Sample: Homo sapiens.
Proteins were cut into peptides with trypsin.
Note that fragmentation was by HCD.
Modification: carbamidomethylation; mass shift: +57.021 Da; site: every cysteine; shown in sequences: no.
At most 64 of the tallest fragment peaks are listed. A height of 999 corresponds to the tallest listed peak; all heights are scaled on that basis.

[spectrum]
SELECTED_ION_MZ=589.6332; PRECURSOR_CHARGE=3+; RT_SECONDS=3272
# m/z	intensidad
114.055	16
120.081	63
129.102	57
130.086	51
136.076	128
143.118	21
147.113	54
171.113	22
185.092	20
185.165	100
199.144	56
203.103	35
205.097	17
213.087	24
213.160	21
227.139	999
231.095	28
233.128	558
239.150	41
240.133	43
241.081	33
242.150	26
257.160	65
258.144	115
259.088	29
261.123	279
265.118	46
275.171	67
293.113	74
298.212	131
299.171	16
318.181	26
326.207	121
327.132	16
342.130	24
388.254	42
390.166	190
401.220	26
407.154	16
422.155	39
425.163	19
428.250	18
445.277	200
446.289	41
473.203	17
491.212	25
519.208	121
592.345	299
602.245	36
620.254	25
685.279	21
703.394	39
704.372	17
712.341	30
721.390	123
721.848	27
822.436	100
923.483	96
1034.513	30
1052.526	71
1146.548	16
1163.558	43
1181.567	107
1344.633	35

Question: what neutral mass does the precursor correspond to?
Evaluating 3 × (m/z − 1.00728) gives 1765.878 Da.

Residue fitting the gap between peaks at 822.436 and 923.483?
The gap amounts to 101.047; the matching residue is threonine (T) at residue mass 101.048.

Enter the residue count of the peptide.
The peptide has 15 residues.

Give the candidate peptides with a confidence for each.
* (+42.01)-ALVPYEETTEFGLQK (confidence 0.99)

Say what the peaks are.
mz,ion
147.113,y1+
275.171,y2+
388.254,y3+
445.277,y4+
592.345,y5+
721.390,y6+
822.436,y7+
923.483,y8+
1052.526,y9+
1181.567,y10+
1344.633,y11+
114.055,b1+
227.139,b2+
326.207,b3+
129.102,y1-H2O+
130.086,y1-NH3+
257.160,y2-H2O+
258.144,y2-NH3+
428.250,y4-NH3+
1034.513,y9-H2O+
1163.558,y10-H2O+
712.341,y12-H2O++
199.144,a2+
298.212,a3+
143.118,int. GL-CO
171.113,int. GL
185.092,int. TT-H2O
185.165,int. LV-CO
203.103,int. TT
205.097,int. FG
213.160,int. LV
233.128,int. PY-CO
242.150,int. LQ
261.123,int. PY
265.118,int. YE-CO
293.113,int. YE
299.171,int. GLQ
318.181,int. FGL
390.166,int. PYE
422.155,int. YEE
519.208,int. PYEE
620.254,int. PYEET
120.081,immonium F
136.076,immonium Y

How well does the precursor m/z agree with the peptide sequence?
Theoretical m/z 589.6331; mass error +0.2 ppm.